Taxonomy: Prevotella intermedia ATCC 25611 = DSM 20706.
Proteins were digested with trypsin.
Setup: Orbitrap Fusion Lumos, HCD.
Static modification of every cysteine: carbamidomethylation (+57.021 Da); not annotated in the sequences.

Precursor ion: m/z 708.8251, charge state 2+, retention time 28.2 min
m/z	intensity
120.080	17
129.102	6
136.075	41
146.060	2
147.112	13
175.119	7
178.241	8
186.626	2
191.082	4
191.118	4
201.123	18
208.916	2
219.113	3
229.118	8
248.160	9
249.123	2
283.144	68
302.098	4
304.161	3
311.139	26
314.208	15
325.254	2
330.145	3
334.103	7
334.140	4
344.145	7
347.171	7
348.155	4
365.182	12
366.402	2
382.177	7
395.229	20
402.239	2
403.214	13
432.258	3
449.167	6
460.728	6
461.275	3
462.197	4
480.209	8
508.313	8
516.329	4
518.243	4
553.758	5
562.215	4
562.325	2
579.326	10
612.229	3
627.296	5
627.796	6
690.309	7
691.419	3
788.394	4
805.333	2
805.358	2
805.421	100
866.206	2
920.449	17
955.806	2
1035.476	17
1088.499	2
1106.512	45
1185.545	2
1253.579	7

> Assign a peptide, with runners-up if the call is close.
* YFADDPEFKER (almost certain, 99%)

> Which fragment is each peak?
120.08 Imm-F, 136.08 Imm-Y, 175.12 y1, 191.12 int. FA-CO, 219.11 int. FA, 283.14 a2, 302.10 int. ADD, 304.16 y2, 311.14 b2, 334.14 int. FAD, 382.18 b3, 403.21 y6 2+, 432.26 y3, 449.17 int. FADD, 460.73 y7 2+, 518.24 y8 2+, 553.76 y9 2+, 579.33 y4, 612.23 b5, 627.30 y10 2+, 627.80 y10 2+ isotope, 788.39 y6-NH3, 805.42 y6, 920.45 y7, 1035.48 y8, 1088.50 y9-H2O, 1106.51 y9, 1253.58 y10

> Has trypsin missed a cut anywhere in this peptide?
Uncut after K9; total 1.

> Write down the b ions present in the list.
b2, b3 and b5.